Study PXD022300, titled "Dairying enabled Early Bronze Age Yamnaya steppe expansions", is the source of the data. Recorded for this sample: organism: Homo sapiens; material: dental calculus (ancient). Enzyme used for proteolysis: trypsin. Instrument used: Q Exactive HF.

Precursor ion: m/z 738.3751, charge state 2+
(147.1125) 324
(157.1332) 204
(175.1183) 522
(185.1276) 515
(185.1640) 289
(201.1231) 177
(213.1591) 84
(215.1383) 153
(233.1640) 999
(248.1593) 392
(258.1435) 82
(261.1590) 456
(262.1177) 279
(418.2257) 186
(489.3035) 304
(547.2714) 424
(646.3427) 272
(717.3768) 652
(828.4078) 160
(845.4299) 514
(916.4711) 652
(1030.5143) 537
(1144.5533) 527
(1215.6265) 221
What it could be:
  IAFNNAQAVEAAEK (confidence 99%)
PTMs: none; Formula: C64H102N18O22; Monoisotopic mass: 1474.7416 Da; Mass error: -4.0 ppm; Share of listed intensity explained: 60%; Backbone bonds with an ion: 10 of 13; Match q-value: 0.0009
Peak labels: 147.1125 -> y1, 418.2257 -> y4, 547.2714 -> y5, 646.3427 -> y6, 717.3768 -> y7, 845.4299 -> y8, 916.4711 -> y9, 1030.5143 -> y10, 1144.5533 -> y11, 185.1276 -> b2, 258.1435 -> y2-H2O, 828.4078 -> y8-NH3, 157.1332 -> a2, 262.1177 -> int FN